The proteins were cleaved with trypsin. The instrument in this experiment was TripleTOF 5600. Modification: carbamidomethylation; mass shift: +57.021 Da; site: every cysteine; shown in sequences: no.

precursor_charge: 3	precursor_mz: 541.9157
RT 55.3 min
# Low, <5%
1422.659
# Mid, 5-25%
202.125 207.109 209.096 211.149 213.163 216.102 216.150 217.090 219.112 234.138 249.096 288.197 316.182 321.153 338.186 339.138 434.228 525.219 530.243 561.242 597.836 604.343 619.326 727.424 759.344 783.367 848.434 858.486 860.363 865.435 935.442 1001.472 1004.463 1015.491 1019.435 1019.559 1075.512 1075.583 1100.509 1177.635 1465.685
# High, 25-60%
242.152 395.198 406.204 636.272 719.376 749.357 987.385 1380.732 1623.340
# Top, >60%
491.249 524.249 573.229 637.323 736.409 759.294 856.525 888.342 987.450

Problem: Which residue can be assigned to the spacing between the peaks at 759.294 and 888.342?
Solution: The residue mass of glutamate (E) is 129.043, which matches the gap of 129.048.

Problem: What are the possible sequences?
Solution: RDDGEWEVIEGYR (confident, 99%)

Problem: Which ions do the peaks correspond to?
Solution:
321.153	y2-NH3
338.186	y2
395.198	y3
524.249	y4
573.229	b5
619.326	y5-H2O
637.323	y5
719.376	y6-NH3
736.409	y6
759.294	b6
865.435	y7
888.342	b7
1100.509	b9

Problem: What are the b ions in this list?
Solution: b5, b6, b7 and b9.

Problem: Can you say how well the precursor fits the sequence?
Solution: The expected m/z is 541.9181, making the error -4.4 ppm.

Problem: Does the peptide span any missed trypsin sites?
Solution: Count: 1. Location: after R1.